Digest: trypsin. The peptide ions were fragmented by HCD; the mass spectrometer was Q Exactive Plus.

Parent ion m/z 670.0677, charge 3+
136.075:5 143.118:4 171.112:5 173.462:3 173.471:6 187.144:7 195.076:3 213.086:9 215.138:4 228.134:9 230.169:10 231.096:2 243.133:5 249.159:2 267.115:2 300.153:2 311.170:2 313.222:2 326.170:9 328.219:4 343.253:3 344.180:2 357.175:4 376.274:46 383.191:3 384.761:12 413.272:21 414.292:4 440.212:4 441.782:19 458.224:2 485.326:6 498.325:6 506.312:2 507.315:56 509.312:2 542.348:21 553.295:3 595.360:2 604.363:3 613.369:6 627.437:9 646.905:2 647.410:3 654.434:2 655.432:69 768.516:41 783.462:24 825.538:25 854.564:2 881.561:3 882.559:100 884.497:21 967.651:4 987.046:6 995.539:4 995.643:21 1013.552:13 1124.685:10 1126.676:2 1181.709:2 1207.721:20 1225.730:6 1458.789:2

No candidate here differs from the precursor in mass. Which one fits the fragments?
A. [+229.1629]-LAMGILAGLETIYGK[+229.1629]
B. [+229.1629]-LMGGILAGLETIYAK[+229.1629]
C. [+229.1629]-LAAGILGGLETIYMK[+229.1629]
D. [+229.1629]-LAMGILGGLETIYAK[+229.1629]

Choose C, [+229.1629]-LAAGILGGLETIYMK[+229.1629].

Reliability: high
Peak identities: b8 = 882.559, b5 = 655.432, y2 = 507.315, y1 = 376.274, b6 = 768.516, b7 = 825.538, y4 = 783.462, b9 = 995.643, b4 = 542.348, b11-H2O = 1207.721, y6 = 1013.552, b10 = 1124.685, whole tag = 230.169, internal LGG = 228.134, internal ET-H2O = 213.086, internal LET-H2O = 326.170, a5 = 627.437, internal TI-CO = 187.144, b11 = 1225.730, b3 = 485.326, imm(Y) = 136.075, internal GI = 171.112, internal LE = 243.133, internal GGLE = 357.175, b2 = 414.292, y6-H2O = 995.539, a9 = 967.651, internal TI = 215.138, internal GI-CO = 143.118, b1 = 343.253, internal LET = 344.180, internal ET = 231.096, internal GLE = 300.153, a8 = 854.564